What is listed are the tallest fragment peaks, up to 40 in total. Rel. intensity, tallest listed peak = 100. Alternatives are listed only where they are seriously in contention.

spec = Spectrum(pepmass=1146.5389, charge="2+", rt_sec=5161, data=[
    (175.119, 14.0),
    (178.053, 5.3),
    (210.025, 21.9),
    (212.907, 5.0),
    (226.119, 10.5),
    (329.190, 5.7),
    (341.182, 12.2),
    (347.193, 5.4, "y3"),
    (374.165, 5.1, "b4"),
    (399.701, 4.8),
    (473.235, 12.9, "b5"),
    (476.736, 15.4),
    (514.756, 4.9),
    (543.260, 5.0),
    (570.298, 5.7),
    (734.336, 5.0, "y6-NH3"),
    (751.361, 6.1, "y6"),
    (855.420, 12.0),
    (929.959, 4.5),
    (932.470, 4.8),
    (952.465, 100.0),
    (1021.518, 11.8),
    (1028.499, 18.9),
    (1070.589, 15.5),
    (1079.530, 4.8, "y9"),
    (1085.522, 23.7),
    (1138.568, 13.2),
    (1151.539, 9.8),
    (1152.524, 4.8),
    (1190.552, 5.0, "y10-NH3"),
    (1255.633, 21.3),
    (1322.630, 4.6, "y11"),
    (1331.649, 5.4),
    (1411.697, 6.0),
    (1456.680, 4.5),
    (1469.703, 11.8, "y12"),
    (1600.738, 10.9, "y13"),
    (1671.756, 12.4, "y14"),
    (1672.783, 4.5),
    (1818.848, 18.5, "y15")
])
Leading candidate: ATSNVFAMFDQSQIQEFKEA at M+1
Est. probability: 90%
Modifications: none
Share of listed intensity explained: 22%
Cleavages seen: 9 of 19

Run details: Sample from Homo sapiens. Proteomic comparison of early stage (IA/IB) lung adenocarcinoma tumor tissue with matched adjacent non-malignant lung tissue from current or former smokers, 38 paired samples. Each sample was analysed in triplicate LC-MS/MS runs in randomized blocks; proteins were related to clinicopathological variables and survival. Experimental condition: material: lung tissue; clinical group: adjacent non-malignant lung tissue; method: nanoLC-MS/MS, Q Exactive Plus, data-dependent, label-free. Note that fragmentation was by HCD.